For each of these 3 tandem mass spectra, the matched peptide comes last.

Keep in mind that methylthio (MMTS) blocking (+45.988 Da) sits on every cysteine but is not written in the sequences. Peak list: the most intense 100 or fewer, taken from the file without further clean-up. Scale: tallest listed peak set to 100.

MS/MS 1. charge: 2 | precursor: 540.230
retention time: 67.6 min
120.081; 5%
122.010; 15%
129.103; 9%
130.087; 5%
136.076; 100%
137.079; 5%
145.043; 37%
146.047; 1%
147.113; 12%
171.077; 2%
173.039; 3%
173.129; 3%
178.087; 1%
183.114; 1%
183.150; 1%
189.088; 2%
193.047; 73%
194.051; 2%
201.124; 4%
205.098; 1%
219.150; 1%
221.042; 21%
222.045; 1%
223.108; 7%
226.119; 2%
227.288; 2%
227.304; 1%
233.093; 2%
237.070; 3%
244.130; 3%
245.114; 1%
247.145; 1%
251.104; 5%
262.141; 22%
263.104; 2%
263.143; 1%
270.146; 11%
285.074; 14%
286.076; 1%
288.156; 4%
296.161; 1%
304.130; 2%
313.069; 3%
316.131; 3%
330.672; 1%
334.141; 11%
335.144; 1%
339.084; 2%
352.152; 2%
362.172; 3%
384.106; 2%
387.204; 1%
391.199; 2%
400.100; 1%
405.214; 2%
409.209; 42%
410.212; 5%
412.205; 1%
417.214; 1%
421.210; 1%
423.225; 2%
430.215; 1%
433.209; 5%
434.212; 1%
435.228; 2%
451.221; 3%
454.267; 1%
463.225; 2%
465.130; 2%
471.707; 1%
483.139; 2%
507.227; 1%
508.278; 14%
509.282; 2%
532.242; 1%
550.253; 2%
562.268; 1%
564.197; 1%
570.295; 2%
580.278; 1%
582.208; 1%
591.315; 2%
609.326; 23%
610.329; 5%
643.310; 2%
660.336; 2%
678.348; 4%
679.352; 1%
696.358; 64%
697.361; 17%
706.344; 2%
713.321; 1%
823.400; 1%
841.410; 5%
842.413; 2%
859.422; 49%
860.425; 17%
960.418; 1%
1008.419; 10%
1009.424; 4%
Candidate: ACYSTVFDK (0.99)
Modifications: only the fixed ones
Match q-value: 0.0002
Source protein: Albumin (ALB, P02769)
Cleavage: one end was not made by the enzyme
Residues the ladder does not order: none
Annotation: immonium F 120.081 | y1-18 129.103 | y1-17 130.087 | immonium Y 136.076 | immonium Y 13C 137.079 | y1 147.113 | internal ST-18 171.077 | internal TV-28 173.129 | internal TV-18 183.114 | internal ST 189.088 | a2 193.047 | a2 13C 194.051 | internal TV 201.124 | internal VF-28 219.150 | b2 221.042 | b2 13C 222.045 | internal YS-28 223.108 | internal YS-18 233.093 | y2-18 244.130 | y2-17 245.114 | internal VF 247.145 | internal YS 251.104 | y2 262.141 | internal FD 263.104 | y2 13C 263.143 | internal STV-18 270.146 | internal CY-28 285.074 | internal CY-28 13C 286.076 | internal STV 288.156 | y5-18^2 296.161 | internal CY 313.069 | internal YST-18 334.141 | internal YST-18 13C 335.144 | internal YST 352.152 | internal VFD 362.172 | b3 384.106 | y3-18 391.199 | internal CYS 400.100 | y3 409.209 | y3 13C 410.212 | y7-18^2 421.210 | y7^2 430.215 | internal STVF 435.228 | internal YSTV 451.221 | y4 508.278 | y4 13C 509.282 | y5-18 591.315 | y5 609.326 | y5 13C 610.329 | y6-18 678.348 | y6-18 13C 679.352 | y6 696.358 | y6 13C 697.361 | y7-18 841.410 | y7-18 13C 842.413 | y7 859.422 | y7 13C 860.425 | y8 1008.419 | y8 13C 1009.424

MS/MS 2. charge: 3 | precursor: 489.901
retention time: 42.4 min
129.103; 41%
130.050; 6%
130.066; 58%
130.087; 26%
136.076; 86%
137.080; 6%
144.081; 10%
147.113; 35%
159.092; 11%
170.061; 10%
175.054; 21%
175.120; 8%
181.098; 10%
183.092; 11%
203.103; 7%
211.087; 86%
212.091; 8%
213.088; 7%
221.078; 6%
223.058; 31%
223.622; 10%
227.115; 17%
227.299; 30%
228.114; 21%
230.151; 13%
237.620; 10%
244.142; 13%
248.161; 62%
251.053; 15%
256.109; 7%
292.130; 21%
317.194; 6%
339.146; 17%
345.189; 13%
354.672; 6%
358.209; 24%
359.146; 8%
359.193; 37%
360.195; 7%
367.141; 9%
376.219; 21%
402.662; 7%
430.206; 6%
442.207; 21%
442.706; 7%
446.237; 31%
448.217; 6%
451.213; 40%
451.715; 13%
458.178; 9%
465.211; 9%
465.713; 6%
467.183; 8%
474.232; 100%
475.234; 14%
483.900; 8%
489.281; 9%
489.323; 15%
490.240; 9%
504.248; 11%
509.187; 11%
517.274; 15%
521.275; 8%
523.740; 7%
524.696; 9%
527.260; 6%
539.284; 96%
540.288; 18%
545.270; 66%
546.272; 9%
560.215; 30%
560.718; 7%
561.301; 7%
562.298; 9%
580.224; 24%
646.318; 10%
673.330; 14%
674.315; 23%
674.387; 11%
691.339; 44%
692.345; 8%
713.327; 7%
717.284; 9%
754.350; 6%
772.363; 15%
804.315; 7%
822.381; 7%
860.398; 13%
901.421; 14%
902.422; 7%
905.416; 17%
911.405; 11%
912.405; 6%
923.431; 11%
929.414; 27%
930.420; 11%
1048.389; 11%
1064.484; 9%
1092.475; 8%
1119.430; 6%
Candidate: SRTEAES(-18.01)WYQTK (0.85); or none of these (0.15)
Modifications: dehydration on S7
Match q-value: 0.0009
Source protein: Keratin, type II cytoskeletal 5 (KRT5, P13647)
Residues the ladder does not order: S1-R2, S7-W8
Annotation: y1-18 129.103 | y1-17 130.087 | immonium Y 136.076 | immonium Y 13C 137.080 | y1 147.113 | immonium W 159.092 | b2-17 227.115 | internal S(-18.01)W-28 228.114 | y2-18 230.151 | b4^2 237.620 | b2 244.142 | y2 248.161 | internal S(-18.01)W 256.109 | internal YQ 292.130 | a3 317.194 | b3 345.189 | y5-17^2 354.672 | y3-18 358.209 | y3-17 359.193 | y3-17 13C 360.195 | y3 376.219 | a4 446.237 | b8^2 465.211 | b8^2 13C 465.713 | b4 474.232 | b4 13C 475.234 | precursor-18^3 483.900 | a5 517.274 | y4-18 521.275 | b5-18 527.260 | y4 539.284 | y4 13C 540.288 | b5 545.270 | b5 13C 546.272 | a6 646.318 | b6 674.315 | a8 901.421 | a8 13C 902.422 | y7-18 905.416 | b8-18 911.405 | b8-18 13C 912.405 | y7 923.431 | b8 929.414 | b8 13C 930.420 | a9 1064.484 | b9 1092.475

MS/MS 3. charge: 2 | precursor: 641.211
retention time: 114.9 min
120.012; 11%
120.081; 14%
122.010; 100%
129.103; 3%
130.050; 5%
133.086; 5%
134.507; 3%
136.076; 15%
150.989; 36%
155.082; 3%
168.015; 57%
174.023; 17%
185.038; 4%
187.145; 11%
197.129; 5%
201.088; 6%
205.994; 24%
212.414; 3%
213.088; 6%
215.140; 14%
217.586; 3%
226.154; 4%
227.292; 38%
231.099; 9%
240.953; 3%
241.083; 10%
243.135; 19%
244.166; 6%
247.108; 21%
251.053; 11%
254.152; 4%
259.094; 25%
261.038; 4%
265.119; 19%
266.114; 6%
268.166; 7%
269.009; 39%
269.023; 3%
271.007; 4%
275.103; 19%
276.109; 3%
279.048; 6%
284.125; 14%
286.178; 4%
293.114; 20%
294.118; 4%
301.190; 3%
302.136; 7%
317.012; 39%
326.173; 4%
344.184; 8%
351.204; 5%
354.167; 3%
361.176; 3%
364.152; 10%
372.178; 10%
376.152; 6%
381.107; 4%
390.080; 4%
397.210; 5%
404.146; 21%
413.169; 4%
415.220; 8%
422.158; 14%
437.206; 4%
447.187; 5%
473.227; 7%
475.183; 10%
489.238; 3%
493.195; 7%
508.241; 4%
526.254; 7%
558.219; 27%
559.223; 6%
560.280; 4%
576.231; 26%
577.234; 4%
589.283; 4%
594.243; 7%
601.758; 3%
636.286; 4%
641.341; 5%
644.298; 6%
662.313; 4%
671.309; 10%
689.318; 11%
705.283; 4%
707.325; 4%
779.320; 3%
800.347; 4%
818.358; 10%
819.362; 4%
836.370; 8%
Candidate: EYEATLEECC (0.99)
Modifications: only the fixed ones
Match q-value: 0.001
Source protein: Albumin (ALB, P02769)
Cleavage: one end was not made by the enzyme
Residues the ladder does not order: E1-Y2
Annotation: immonium Y 136.076 | y1 168.015 | a2 265.119 | internal ATL-18 268.166 | b2-18 275.103 | b2-18 13C 276.109 | internal EAT-18 284.125 | internal ATL 286.178 | b2 293.114 | b2 13C 294.118 | internal EAT 302.136 | y2 317.012 | internal TLE-18 326.173 | internal TLE 344.184 | internal LEE-18 354.167 | internal YEA 364.152 | internal LEE 372.178 | b3-18 404.146 | internal EATL 415.220 | b3 422.158 | internal TLEE 473.227 | b4-18 475.183 | b4 493.195 | b5-18 576.231 | b5-18 13C 577.234 | b5 594.243 | b6-18 689.318 | b6 707.325 | b7-18 818.358 | b7-18 13C 819.362 | b7 836.370

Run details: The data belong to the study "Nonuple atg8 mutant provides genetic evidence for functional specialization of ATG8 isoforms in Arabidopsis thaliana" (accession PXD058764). Species: Arabidopsis thaliana. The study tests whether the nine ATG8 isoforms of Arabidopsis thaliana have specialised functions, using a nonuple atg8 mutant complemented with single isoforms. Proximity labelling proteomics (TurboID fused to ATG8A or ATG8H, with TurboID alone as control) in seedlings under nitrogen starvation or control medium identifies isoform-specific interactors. Seedlings in ½ MS or nitrogen-free ½ MS overnight, 50 µM biotin 1 h; streptavidin pull-down, on-bead trypsin digestion; nanoLC C18 120 min gradient, Orbitrap Exploris 480 DDA with FAIMS (CV −45/−60/−75 V). Conditions of this sample: strain: Col-0; material: seedlings, 7-day-old; extract: streptavidin pull-down of biotinylated proteins, on-bead trypsin digest. Peptides were produced with trypsin as the protease. Instrument: Orbitrap Exploris 480, HCD.